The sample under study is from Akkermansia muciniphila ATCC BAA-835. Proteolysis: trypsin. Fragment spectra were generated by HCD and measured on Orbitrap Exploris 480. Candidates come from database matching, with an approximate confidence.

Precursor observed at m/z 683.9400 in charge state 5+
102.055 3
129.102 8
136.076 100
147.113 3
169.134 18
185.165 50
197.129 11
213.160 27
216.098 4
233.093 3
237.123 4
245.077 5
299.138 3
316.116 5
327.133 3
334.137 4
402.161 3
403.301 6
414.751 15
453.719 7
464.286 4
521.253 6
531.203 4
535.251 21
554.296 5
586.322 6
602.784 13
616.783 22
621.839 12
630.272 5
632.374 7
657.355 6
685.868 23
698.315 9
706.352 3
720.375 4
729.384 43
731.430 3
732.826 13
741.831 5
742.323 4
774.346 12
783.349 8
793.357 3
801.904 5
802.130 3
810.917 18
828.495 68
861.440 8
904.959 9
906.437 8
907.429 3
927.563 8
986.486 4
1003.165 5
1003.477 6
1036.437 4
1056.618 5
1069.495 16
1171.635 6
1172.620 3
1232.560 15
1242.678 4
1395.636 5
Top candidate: IVPVSGVEHAEYYYSTYSGAADEVPVNDKKK - 0.99
Mods: none
Calculated mass: 3414.6620 Da
Precursor error: +0.5 ppm
Bonds covered: 16 of 30
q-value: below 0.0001
From protein: Carbamoyl phosphate synthase large chain (carB, B2UPH5)
Protein's organism: Akkermansia muciniphila
Neutral mass: 3414.664 Da
Annotation: Imm-Y (136.076), y7 (828.495), a2 (185.165), y14++ (729.384), b2 (213.160), y13++ (685.868), y15++ (810.917), internal VP-CO (169.134), y7++ (414.751), y11++ (621.839), internal VP (197.129), y17++ (904.959), y1-H2O (129.102), y16++ (861.440), y8 (927.563), y5 (632.374), y10 (1171.635), y12++ (657.355), y10++ (586.322), y3 (403.301), internal ADE (316.116), y15-H2O++ (801.904), internal PVNDK (554.296), y9 (1056.618), internal DE (245.077), y8++ (464.286), y18++ (986.486), y11 (1242.678), y14-H2O++ (720.375), internal SGA (216.098), internal YY-CO (299.138), internal YY (327.133), y1 (147.113), Imm-E (102.055)